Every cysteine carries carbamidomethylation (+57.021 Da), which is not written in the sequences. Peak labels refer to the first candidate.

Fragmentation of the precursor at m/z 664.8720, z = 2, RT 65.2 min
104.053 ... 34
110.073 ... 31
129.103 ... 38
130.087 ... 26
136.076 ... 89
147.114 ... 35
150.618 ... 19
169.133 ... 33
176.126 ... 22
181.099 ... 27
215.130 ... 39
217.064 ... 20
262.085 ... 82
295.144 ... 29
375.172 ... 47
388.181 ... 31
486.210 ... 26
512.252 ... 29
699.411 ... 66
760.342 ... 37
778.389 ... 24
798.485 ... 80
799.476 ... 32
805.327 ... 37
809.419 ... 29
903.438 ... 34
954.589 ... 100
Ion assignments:
y6 699.411
y7 798.485
y9 954.589
b2 262.085
b3 375.172
imm. M 104.053
Match: M[Oxidation]NLGVVTVNLPR (prob. 0.90)
Share of listed intensity explained: 37% | Bonds covered: 4 of 11 | Protein: Anaerobic ribonucleoside-triphosphate reductase (nrdD, A0A0H2UN67) | Species: Streptococcus pneumoniae | Observed mass: 1327.729 Da | Order taken from the database: M1-N2, G4-V5, T7-R12

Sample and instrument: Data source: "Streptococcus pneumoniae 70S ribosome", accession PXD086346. Sample from Streptococcus pneumoniae TIGR4. Recorded for this sample: strain: TIGR4; material: purified 70S ribosome; extract: in-gel trypsin digest, three gel slices. The sample was digested using trypsin. Note that the instrument was Q Exactive HF.